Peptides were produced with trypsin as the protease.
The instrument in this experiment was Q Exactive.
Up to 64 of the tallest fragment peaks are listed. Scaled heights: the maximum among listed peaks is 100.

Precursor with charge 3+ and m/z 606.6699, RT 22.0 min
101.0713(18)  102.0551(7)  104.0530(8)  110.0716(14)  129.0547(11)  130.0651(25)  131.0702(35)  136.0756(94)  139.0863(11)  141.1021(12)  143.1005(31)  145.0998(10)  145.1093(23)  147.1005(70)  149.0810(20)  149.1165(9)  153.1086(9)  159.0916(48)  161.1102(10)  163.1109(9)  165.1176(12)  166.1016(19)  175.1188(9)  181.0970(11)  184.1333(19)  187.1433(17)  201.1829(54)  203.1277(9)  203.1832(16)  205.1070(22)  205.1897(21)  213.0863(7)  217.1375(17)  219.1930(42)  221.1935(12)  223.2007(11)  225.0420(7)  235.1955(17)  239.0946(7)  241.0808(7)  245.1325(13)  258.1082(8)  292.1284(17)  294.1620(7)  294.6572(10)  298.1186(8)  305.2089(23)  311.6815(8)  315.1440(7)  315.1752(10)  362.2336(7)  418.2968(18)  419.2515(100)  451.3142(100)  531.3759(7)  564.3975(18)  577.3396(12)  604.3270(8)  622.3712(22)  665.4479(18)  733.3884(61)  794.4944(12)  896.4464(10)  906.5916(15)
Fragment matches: 451.3142 (y1 +K[+304.2054]), 564.3975 (y2 +I), 665.4479 (y3 +T), 794.4944 (y4 +E), 419.2515 (b1 +[+304.2054]-N), 733.3884 (b3 +WQ), 896.4464 (b4 +Y), 577.3396 (a2), 101.0713 (immonium Q), 102.0551 (immonium E), 136.0756 (immonium Y), 159.0916 (immonium W), 305.2089 (whole tag)
Candidates:
1. [+304.2054]-NWQYQETIK[+304.2054]	0.99
Formula: C69[13C]14H128N20[15N]2O23
Monoisotopic mass: 1816.9933 Da
Intensity explained: 39%
Bonds covered: 7 of 8
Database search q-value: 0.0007
Measured neutral mass: 1816.988 Da
Order not fixed by the main ion series: W2-Q3